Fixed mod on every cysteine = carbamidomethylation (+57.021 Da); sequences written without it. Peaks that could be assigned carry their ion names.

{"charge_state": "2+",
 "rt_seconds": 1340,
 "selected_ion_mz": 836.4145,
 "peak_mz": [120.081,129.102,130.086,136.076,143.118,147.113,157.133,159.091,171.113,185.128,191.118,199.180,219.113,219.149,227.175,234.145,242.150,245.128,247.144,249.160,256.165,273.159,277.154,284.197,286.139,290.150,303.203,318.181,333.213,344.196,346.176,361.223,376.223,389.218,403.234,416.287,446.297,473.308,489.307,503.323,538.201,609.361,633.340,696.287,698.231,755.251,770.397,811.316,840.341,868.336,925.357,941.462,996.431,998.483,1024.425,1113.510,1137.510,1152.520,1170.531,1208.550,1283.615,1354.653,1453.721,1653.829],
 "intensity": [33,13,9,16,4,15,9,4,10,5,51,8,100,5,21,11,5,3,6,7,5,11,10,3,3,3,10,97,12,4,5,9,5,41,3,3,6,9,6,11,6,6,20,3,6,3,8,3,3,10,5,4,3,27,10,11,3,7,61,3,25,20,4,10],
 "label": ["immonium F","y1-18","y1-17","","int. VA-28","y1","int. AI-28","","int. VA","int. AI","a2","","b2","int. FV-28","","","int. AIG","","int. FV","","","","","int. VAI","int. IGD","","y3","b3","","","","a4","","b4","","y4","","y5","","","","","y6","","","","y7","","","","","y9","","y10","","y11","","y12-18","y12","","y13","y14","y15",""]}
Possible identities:
1. AFVAIGDGNGHCGLGVK, 0.99
Modifications: only the fixed ones; Error: -3.2 ppm; Share of listed intensity explained: 74%; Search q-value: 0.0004; Protein: Small ribosomal subunit protein uS5 (PF3D7_1447000, Q8IL02); Protein's organism: Plasmodium falciparum; Neutral mass: 1670.814 Da

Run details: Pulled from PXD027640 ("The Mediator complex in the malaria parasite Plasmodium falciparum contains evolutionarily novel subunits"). The material is from Plasmodium falciparum 3D7. The study asks whether Plasmodium falciparum has a Mediator complex. It identifies interaction partners of the conserved Mediator subunit PfMed31 by co-immunoprecipitation of HA-tagged PfMed31 from parasites, followed by mass spectrometry. Only one pull-down run is deposited. Sample conditions: strain: 3D7; genotype: PfMed31 HA-tagged; treatment: bait: PfMed31-HA. Digestion: trypsin. The instrument in this experiment was Q Exactive.